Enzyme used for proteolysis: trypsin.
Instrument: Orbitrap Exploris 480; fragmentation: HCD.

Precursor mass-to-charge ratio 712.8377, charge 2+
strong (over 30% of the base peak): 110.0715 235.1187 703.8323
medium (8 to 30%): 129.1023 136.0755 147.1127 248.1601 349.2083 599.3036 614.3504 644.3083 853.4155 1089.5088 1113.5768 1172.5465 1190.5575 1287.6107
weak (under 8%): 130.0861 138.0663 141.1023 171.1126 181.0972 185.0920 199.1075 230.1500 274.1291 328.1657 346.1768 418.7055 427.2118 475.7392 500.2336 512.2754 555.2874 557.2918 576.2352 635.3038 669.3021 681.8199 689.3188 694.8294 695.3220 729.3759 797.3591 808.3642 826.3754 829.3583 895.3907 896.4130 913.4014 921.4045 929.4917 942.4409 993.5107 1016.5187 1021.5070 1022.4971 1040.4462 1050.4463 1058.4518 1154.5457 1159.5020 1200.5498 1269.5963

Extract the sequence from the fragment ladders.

The neutral mass is 1423.661 Da for the 2+ precursor at m/z 712.8377.

y series | from C-terminus | start H2O + H+ (19.018):
y1 147.1127: +128.0949 = K
y2 248.1601: +101.0474 = T
y3 349.2083: +101.0482 = T
y4 512.2754: +163.0671 = Y
y5 599.3036: +87.0282 = S
y7 829.3583: +230.0547 = maybe D + D
y8 942.4409: +113.0826 = L/I
y9 1089.5088: +147.0679 = F
y10 1190.5575: +101.0487 = T
y11 1287.6107: +97.0532 = P
Beyond the last y ion, up to the whole peptide (MH+): 137.06 = H

For the b series, read from the N-terminus and start from a proton (1.007):
b2 235.1187: +234.1114 = maybe A + Y, or F + S, or H + P; order not shown
b ion 826.3754: +591.2567 = a gap that this step does not resolve
b ion 913.4014: +87.0260 = S

Reading, N- to C-terminus: HPTFL(230.0547 Da)SYTTK (unresolved stretches are given as masses). L is written for L/I.

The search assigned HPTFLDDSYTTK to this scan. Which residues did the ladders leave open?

230.0547: DD, 230.054 by calculation
The peptide's calculated mass is 1423.662 Da.

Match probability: 99%
Assigned peaks:
- imm(H), 110.0715
- y1-H2O, 129.1023
- y1-NH3, 130.0861
- imm(Y), 136.0755
- y1, 147.1127
- internal PT-CO, 171.1126
- internal PT-H2O, 181.0972
- internal PT, 199.1075
- y2-H2O, 230.1500
- b2, 235.1187
- y2, 248.1601
- internal PTF-H2O, 328.1657
- internal PTF, 346.1768
- y3, 349.2083
- y4, 512.2754
- y5, 599.3036
- y11-H2O^2, 635.3038
- y11^2, 644.3083
- internal PTFLDD, 689.3188
- parent-H2O^2, 703.8323
- b7-H2O, 808.3642
- b7, 826.3754
- y7, 829.3583
- b8-H2O, 895.3907
- b8, 913.4014
- y8, 942.4409
- b9-H2O, 1058.4518
- y9, 1089.5088
- b10-H2O, 1159.5020
- y10-H2O, 1172.5465
- y10, 1190.5575
- y11-H2O, 1269.5963
- y11, 1287.6107